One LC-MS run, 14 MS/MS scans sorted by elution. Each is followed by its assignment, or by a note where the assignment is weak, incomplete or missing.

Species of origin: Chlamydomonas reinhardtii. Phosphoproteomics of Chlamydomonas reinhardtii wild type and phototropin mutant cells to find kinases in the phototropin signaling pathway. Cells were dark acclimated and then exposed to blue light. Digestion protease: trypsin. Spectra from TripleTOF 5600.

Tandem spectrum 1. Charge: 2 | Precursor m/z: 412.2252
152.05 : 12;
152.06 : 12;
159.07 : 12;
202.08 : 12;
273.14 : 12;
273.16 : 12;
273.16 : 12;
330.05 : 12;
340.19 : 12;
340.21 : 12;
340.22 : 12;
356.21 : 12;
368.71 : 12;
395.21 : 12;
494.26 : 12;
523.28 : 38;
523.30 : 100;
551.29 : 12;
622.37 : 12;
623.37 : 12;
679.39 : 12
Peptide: SGGVGYRK (99%)
Modifications: none; Formula: C35H58N12O11; Intensity explained: 37%; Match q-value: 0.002; Order taken from the database: G5-K8
Peak labels:
  523.30 y4
  622.37 y5
  679.39 y6
  368.71 y7++

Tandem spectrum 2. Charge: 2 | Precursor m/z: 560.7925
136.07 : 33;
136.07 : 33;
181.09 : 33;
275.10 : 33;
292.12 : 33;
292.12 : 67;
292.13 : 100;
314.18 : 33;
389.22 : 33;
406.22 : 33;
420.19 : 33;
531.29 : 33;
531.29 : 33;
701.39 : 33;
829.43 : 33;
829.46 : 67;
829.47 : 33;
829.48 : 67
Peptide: YQQAVAAGQGK (90%)
Modifications: none; Formula: C48H77N15O16; Intensity explained: 48%; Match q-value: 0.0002; Order taken from the database: Y1-Q2, A4-V5, G8-K11
Peak labels:
  389.22 y4
  531.29 y6
  701.39 y8
  829.46 y9
  292.13 b2
  420.19 b3
  314.18 y3-H2O
  136.07 Imm-Y

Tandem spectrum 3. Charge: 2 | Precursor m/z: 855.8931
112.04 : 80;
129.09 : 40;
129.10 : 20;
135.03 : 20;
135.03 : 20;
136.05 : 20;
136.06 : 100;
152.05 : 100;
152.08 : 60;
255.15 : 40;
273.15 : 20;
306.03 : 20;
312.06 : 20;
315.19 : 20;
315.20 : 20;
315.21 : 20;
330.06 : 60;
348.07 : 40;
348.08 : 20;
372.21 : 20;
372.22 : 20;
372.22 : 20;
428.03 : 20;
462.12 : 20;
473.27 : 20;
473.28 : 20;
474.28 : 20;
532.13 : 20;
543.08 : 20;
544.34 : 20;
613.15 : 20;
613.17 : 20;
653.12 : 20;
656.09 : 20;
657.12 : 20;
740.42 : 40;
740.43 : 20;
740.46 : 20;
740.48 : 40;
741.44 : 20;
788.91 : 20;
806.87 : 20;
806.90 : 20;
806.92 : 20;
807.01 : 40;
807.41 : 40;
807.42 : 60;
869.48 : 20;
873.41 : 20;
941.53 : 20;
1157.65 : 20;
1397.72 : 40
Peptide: S[+79.9663]KGSDSEAEPVATGPAK (75%) or SKGSDS[+79.9663]EAEPVATGPAK (5%) or SKGS[+79.9663]DSEAEPVATGPAK (5%)
The site of the modification is ambiguous.
Peak labels, taking the likeliest candidate:
  315.20 y3
  473.27 y5
  740.43 y8
  869.48 y9
  255.15 b3-H3PO4
  806.90 precursor-H3PO4++

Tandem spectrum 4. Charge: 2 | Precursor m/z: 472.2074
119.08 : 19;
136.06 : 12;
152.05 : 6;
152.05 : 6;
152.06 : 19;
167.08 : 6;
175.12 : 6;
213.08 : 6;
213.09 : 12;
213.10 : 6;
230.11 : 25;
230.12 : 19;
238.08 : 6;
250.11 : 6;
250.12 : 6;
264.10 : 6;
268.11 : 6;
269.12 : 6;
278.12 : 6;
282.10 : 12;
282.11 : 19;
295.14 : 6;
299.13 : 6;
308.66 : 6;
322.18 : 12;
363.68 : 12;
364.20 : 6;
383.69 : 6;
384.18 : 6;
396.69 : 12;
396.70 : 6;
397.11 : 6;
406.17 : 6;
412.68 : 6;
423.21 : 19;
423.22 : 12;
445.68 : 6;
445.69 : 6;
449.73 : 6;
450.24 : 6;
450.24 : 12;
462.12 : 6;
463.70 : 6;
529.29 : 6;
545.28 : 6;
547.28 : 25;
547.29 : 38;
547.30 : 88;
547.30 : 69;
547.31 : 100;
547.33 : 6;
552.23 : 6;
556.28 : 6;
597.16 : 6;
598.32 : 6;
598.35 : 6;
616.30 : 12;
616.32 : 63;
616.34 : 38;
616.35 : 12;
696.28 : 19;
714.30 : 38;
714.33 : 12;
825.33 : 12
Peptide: TQS[+79.9663]PQFR (98%)
Modifications: phosphorylation on S3; Formula: C37H59N12O15P; Intensity explained: 32%; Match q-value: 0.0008; Order taken from the database: T1-Q2, F6-R7
Peak labels:
  322.18 y2
  450.24 y3
  547.30 y4
  714.30 y5
  230.11 b2
  397.11 b3
  529.29 y4-H2O
  616.32 y5-H3PO4
  696.28 y5-H2O
  308.66 y5-H3PO4++
  825.33 y6-NH3
  412.68 y6-H2O++
  213.09 b2-NH3
  423.21 precursor-H3PO4++
  463.70 precursor-NH3++

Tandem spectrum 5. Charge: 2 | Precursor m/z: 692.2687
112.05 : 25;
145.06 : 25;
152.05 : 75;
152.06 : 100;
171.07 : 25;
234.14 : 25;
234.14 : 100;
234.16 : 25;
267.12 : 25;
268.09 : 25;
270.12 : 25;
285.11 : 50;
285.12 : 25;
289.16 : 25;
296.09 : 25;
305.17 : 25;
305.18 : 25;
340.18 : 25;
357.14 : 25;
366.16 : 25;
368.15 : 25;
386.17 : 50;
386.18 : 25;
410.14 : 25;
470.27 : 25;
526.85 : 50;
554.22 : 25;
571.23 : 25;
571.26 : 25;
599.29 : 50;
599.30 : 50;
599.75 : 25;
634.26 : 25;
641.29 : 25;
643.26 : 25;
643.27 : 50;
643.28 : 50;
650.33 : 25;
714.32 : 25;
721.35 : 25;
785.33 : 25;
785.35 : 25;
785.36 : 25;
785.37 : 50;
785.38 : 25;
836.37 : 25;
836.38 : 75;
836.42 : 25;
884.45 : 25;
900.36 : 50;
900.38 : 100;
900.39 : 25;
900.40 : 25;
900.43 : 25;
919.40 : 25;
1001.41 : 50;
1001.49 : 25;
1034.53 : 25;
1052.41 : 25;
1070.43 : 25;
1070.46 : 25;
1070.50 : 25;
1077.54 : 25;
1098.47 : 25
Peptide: SGAS[+79.9663]TDADM[+15.9949]FASK (90%) or S[+79.9663]GASTDADM[+15.9949]FASK (5%)
The site of the modification is ambiguous.
Modifications: phosphorylation on S4 and oxidation on M9; Formula: C52H83N14O26PS; Intensity explained: 33%; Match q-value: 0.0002; Order taken from the database: S1-G2, A3-S4, M9-F10, S12-K13
Peak labels, taking the likeliest candidate:
  234.14 y2
  305.18 y3
  599.29 y5
  714.32 y6
  785.35 y7
  900.38 y8
  1001.41 y9
  145.06 b2
  721.35 y7-CH4SO
  836.38 y8-CH4SO
  1070.46 y10-H3PO4
  599.75 y12-H3PO4++
  285.12 b4-H3PO4
  386.17 b5-H3PO4
  1052.41 b11-H3PO4
  643.27 precursor-H3PO4++
  410.14 internal DM[+15.9949]F

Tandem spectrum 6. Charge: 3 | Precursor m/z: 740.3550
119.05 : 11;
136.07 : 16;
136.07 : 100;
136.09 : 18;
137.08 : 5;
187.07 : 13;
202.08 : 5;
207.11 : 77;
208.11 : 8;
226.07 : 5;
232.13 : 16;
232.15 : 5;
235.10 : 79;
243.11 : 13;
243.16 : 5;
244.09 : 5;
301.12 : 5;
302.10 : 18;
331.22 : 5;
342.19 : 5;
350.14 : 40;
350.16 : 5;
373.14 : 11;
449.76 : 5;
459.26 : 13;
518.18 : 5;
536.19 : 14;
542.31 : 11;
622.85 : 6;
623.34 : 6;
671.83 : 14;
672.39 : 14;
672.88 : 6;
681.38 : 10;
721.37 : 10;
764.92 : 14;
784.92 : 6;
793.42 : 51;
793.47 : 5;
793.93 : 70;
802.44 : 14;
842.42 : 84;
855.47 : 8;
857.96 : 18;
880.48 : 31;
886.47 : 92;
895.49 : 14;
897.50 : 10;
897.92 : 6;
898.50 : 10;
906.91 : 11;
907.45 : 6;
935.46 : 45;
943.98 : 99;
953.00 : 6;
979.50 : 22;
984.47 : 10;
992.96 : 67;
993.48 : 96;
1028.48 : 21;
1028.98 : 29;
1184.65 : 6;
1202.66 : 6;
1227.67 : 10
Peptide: YADGEGGQVAYIAQRT[+79.9663]QVGR (99%)
Modifications: phosphorylation on T16; Formula: C91H144N29O34P; Intensity explained: 73%; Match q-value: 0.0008; Order taken from the database: G4-E5, G6-Q8, A10-T16, Q17-V18, G19-R20
Peak labels:
  232.13 y2
  459.26 y4
  671.83 y11++
  721.37 y12++
  842.42 y15++
  935.46 y17++
  992.96 y18++
  1028.48 y19++
  235.10 b2
  350.14 b3
  536.19 b5
  542.31 y5-H3PO4
  897.50 y8-H3PO4
  622.85 y11-H3PO4++
  672.39 y12-H3PO4++
  764.92 y14-H3PO4++
  793.42 y15-H3PO4++
  857.96 y16-H3PO4++
  897.92 y16-H2O++
  886.47 y17-H3PO4++
  943.98 y18-H3PO4++
  979.50 y19-H3PO4++
  518.18 b5-H2O
  207.11 a2
  187.07 internal AD
  243.11 internal GGQ
  136.07 Imm-Y
  793.93 y15-H3PO4++ isotope
  898.50 y8-H3PO4 isotope
  1028.98 y19++ isotope

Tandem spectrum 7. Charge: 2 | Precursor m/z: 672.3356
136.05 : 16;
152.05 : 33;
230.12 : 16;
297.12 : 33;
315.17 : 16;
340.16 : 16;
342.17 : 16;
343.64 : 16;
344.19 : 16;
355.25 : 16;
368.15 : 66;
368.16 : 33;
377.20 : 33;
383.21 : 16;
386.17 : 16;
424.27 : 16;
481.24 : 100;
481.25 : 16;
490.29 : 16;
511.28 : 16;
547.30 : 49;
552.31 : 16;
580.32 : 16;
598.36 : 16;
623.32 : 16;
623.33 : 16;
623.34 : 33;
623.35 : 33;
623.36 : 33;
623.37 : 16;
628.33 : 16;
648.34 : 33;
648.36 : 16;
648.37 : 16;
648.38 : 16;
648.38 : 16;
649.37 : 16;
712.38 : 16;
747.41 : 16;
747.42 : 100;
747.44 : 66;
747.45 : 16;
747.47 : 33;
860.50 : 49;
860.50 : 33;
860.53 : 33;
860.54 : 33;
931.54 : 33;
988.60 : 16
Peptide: S[+79.9663]STGALVTGLTEK (55%) or SS[+79.9663]TGALVTGLTEK (30%) or SST[+79.9663]GALVTGLTEK (15%)
The site of the modification is ambiguous.
Peak labels, taking the likeliest candidate:
  377.20 y3
  490.29 y4
  547.30 y5
  648.36 y6
  747.42 y7
  860.50 y8
  931.54 y9
  386.17 b5-H3PO4
  623.34 precursor-H3PO4++

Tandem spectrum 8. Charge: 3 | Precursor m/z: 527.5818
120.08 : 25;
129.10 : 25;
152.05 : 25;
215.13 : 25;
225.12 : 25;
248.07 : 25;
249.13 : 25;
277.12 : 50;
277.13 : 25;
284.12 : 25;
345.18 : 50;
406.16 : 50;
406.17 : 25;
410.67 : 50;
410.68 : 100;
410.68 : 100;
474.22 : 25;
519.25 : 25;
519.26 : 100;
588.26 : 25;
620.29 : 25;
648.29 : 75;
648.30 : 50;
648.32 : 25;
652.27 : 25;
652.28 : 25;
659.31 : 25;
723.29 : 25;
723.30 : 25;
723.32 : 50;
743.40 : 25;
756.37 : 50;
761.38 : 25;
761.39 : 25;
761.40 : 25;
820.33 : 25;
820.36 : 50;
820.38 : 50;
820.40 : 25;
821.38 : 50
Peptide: FEELEIPADM[+15.9949]QDK (99%)
Modifications: oxidation on M10; Formula: C68H105N15O26S; Intensity explained: 30%; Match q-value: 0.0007; Order taken from the database: F1-E2, A8-K13
Peak labels:
  723.30 y6
  820.36 y7
  410.68 y7++
  277.12 b2
  406.16 b3
  519.25 b4
  648.29 b5
  761.38 b6
  588.26 y5-CH4SO
  620.29 a5

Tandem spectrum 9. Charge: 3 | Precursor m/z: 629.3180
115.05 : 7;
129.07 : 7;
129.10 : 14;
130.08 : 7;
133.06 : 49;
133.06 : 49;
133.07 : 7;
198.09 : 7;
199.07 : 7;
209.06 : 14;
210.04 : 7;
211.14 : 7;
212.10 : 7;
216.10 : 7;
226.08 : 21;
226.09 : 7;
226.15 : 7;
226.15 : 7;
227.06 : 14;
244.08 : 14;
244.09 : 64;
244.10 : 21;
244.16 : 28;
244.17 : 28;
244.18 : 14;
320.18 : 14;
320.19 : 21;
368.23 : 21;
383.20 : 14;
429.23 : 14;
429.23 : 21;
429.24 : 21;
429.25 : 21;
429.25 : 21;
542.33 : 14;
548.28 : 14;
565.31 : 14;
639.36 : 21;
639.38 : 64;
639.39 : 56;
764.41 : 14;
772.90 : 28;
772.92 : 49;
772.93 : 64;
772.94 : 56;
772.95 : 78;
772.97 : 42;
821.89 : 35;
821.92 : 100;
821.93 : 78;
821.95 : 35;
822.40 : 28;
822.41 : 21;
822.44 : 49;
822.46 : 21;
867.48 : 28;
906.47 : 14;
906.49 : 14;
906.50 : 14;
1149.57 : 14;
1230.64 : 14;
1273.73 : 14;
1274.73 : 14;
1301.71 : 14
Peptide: DQPERLS[+79.9663]LGGNPLGGAPK (90%)
Modifications: phosphorylation on S7; Formula: C77H129N24O29P; Intensity explained: 35%; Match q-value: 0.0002; Order taken from the database: D1-Q2, P3-L8, G9-N11, G14-A16, P17-K18
Peak labels:
  244.16 y2
  429.25 y5
  542.33 y6
  639.38 y7
  320.19 y7++
  867.48 y10
  821.92 y16++
  548.28 y16+++
  244.09 b2
  821.89 b16++
  129.10 y1-H2O
  226.15 y2-H2O
  772.93 y16-H3PO4++
  226.08 b2-H2O
  1149.57 b11-H3PO4
  772.90 b16-H3PO4++
  216.10 a2
  383.20 internal PER

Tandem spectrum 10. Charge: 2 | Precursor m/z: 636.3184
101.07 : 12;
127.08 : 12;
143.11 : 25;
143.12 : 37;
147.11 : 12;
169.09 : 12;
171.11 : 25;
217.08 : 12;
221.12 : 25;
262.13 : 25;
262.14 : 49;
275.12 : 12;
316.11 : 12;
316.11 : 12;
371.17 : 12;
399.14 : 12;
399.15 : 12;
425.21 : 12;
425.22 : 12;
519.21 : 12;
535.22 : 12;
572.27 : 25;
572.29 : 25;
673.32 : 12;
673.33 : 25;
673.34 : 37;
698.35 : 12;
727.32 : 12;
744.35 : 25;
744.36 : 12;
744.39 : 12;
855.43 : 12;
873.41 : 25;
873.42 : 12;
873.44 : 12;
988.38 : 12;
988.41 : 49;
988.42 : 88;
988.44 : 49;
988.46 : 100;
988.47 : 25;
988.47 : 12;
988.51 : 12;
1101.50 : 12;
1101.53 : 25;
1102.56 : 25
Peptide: GLIDEATFYDK (99%)
Modifications: none; Formula: C58H86N12O20; Intensity explained: 31%; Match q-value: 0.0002; Order taken from the database: G1-L2, D10-K11
Peak labels:
  262.14 y2
  425.21 y3
  572.27 y4
  673.32 y5
  744.36 y6
  873.41 y7
  988.42 y8
  1101.50 y9
  171.11 b2
  727.32 y6-NH3
  143.12 a2
  316.11 internal DEA

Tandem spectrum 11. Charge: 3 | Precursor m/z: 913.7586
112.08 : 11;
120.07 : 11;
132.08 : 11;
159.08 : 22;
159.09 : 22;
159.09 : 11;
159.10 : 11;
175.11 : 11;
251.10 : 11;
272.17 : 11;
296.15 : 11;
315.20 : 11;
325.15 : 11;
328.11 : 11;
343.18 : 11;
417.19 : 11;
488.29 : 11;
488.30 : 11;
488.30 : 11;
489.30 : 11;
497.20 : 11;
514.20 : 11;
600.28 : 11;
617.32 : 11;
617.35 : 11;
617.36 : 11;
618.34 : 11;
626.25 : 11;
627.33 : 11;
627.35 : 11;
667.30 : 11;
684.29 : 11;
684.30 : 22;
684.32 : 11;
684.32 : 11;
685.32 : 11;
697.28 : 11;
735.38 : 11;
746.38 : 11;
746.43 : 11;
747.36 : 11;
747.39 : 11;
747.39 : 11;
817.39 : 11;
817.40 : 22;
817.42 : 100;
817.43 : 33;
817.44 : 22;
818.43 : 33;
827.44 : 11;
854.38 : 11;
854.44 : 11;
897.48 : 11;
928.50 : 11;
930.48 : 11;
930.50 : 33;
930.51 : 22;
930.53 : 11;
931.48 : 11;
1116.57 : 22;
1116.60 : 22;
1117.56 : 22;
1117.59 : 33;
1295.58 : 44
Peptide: RWPEDGINT[+79.9663]EDMVWLAEEANKR (90%)
Modifications: phosphorylation on T9; Formula: C115H176N33O41PS; Intensity explained: 30%; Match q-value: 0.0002; Order taken from the database: R1-W2, P3-D5, G6-D11, M12-V13, A19-R22
Peak labels:
  488.30 y4
  617.35 y5
  746.38 y6
  817.42 y7
  930.50 y8
  1116.57 y9
  343.18 b2
  684.30 b5
  697.28 b11++
  1295.58 b11-H3PO4
  315.20 a2
  417.19 internal MVW
  159.09 Imm-W

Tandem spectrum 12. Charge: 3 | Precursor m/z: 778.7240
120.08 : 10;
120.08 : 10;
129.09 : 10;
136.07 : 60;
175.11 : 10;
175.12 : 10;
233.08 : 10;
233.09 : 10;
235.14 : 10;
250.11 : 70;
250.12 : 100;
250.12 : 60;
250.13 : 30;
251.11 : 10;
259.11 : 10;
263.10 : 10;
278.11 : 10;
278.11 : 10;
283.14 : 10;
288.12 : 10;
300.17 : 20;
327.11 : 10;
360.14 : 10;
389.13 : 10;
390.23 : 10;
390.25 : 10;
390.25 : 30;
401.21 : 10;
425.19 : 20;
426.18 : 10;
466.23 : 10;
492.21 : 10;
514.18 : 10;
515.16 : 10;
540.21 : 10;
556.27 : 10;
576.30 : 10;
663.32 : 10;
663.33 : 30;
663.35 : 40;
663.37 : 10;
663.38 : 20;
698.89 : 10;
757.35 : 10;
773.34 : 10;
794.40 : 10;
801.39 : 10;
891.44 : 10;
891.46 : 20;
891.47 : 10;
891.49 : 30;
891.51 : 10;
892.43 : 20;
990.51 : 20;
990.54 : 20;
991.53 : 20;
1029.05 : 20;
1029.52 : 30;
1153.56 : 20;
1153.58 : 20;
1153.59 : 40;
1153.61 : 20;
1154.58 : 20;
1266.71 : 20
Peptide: NYFDQTDALIYVIDSADSKR (99%)
Modifications: none; Formula: C103H156N26O36; Intensity explained: 24%; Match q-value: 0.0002; Order taken from the database: N1-Y2, Q5-I10, I13-D14, A16-D17, S18-K19
Peak labels:
  175.12 y1
  390.25 y3
  576.30 y5
  663.35 y6
  891.46 y8
  990.51 y9
  1153.58 y10
  278.11 b2
  425.19 b3
  540.21 b4
  250.12 a2
  389.13 internal DSAD
  492.21 internal FDQT
  120.08 Imm-F
  1154.58 y10 isotope

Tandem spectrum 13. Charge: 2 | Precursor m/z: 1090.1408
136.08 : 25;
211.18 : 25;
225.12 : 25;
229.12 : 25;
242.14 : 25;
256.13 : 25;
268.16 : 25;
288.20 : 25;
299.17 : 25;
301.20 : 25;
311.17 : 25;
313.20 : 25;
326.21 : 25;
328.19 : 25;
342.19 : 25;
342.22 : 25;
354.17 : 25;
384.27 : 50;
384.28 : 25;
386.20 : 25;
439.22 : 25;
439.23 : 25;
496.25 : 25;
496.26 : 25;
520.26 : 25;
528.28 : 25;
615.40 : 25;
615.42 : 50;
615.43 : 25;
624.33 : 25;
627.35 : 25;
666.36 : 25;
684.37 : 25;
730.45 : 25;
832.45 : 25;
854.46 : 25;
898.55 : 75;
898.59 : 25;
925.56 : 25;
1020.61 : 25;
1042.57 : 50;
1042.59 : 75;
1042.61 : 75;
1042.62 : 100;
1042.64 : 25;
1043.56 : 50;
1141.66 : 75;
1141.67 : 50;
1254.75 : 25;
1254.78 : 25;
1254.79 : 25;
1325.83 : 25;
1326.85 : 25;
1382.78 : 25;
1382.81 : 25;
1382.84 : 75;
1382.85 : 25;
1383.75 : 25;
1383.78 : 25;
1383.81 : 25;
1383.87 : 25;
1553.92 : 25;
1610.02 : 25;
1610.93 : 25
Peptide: AVAGLSAGGIGALVGSPADLTLIR (99%)
Modifications: none; Formula: C96H167N27O30; Intensity explained: 24%; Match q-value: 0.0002; Order taken from the database: A1-G4, L5-G8, G15-S16, P17-A18, L20-L22, I23-R24
Peak labels:
  288.20 y2
  615.42 y5
  730.45 y6
  898.55 y8
  1042.59 y10
  1141.66 y11
  1254.75 y12
  1382.81 y14
  299.17 b4
  627.35 b8
  684.37 b9
  854.46 b11
  666.36 b9-H2O

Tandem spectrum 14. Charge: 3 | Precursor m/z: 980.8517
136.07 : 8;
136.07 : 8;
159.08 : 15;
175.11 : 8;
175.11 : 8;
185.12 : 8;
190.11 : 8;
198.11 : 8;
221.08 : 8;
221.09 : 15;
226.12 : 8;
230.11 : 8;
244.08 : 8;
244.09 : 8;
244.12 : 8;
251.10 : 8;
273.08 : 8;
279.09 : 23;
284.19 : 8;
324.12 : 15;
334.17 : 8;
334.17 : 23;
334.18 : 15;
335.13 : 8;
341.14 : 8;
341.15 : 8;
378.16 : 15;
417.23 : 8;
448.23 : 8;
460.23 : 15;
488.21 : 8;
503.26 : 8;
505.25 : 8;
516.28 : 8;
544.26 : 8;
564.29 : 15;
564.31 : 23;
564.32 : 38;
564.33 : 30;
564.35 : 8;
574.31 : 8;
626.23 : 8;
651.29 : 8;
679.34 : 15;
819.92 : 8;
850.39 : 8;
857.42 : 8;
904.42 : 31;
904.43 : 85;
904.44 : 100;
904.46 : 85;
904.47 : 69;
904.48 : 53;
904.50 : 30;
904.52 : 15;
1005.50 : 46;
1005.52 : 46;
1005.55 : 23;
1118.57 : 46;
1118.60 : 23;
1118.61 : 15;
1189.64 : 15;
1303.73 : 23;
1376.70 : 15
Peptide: YGLLNESQDKLDYVLALTPQDFLER (90%)
Modifications: none; Formula: C133H206N32O43; Intensity explained: 28%; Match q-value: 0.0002; Order taken from the database: Y1-G2, L4-D12, Y13-V14, P19-Q20, F22-R25
Peak labels:
  564.32 y4
  679.34 y5
  904.44 y7
  1005.50 y8
  503.26 y8++
  1118.57 y9
  1189.64 y10
  221.09 b2
  334.17 b3
  1376.70 b12
  819.92 b14++
  284.19 internal GLL
  341.15 internal PQD